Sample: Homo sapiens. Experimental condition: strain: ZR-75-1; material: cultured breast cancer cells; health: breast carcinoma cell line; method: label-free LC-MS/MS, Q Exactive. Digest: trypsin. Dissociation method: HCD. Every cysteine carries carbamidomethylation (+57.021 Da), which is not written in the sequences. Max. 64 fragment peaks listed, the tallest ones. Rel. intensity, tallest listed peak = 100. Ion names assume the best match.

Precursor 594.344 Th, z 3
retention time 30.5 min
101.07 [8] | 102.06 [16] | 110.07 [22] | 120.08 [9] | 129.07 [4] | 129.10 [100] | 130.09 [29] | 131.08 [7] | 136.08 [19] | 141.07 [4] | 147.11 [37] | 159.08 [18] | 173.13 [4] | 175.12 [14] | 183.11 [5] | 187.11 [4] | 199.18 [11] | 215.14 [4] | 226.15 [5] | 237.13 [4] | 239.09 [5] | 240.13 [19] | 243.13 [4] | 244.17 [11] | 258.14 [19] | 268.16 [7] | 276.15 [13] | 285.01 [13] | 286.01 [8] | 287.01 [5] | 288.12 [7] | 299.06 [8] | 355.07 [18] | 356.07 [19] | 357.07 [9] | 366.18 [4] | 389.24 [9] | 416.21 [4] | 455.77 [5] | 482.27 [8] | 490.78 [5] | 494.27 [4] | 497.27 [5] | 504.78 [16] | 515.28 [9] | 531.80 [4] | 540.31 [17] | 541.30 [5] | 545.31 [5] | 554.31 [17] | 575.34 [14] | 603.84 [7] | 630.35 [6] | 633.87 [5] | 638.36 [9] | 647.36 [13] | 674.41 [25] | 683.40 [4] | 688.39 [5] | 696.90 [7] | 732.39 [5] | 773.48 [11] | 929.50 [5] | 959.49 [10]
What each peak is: 147.11: y1, 276.15: y2, 389.24: y3, 575.34: y5, 674.41: y6, 773.48: y7, 455.77: y8²⁺, 633.87: y11²⁺, 683.40: y12²⁺, 159.08: b2, 288.12: b3, 416.21: b4, 515.28: b5, 258.14: b5²⁺, 504.78: b9²⁺, 554.31: b10²⁺, 603.84: b11²⁺, 647.36: b12²⁺, 696.90: b13²⁺, 129.10: y1-H2O, 130.09: y1-NH3, 141.07: b2-H2O, 497.27: b5-H2O, 545.31: b10-H2O²⁺, 638.36: b12-H2O²⁺, 688.39: b13-NH3²⁺, 131.08: a2, 187.11: internal-VS, 215.14: internal-LE-CO, 237.13: internal-HV, 243.13: internal-LE, 366.18: internal-VEH, 494.27: internal-KVEH, 102.06: Imm-E, 110.07: Imm-H
Rank 1: TGEKVKVEHVVSVLEK [almost certain]
Bond coverage: 12 of 15 | From protein: UDP-glucose:glycoprotein glucosyltransferase 1 (UGGT1, Q9NYU2) | Protein positions: 580-595 | Species: Homo sapiens | Neutral mass: 1780.010 Da